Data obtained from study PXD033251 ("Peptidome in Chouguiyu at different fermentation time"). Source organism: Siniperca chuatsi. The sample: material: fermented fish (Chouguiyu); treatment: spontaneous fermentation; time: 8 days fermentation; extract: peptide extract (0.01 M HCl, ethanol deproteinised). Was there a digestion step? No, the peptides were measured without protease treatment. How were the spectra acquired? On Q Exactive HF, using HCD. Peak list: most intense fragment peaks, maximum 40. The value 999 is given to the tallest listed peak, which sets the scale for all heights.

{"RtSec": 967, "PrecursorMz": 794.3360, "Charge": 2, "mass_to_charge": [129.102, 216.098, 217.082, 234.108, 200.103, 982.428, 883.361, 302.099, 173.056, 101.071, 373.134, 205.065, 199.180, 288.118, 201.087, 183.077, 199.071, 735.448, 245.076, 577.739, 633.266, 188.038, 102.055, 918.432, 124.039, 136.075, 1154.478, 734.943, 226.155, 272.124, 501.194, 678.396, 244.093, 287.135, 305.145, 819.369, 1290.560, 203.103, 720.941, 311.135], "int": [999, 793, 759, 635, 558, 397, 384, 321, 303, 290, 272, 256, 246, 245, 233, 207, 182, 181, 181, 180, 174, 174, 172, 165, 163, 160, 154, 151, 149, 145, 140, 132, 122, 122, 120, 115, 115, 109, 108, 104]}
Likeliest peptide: GM[+15.9949]GQKDSYVGDEAQS - 99%
Modifications: oxidation on M2
Matched intensity: 70%
Backbone bonds with an ion: 7 of 14
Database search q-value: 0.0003
Precursor neutral mass: 1586.657 Da
Ions assigned: 101.071 (imm Q), 102.055 (imm E), 136.075 (imm Y), 173.056 (internal GD), 183.077 (internal EA-H2O), 200.103 (internal AQ), 201.087 (internal EA), 205.065 (b2), 216.098 (y2-H2O), 217.082 (y2-NH3), 234.108 (y2), 245.076 (internal DE), 272.124 (internal VGD), 287.135 (y3-H2O), 288.118 (y3-NH3), 302.099 (internal GDE), 305.145 (y3), 373.134 (internal GDEA), 577.739 (b11 2+), 633.266 (b6), 883.361 (b8), 918.432 (b9-CH4SO), 982.428 (b9), 1154.478 (b11), 1290.560 (b13-CH4SO)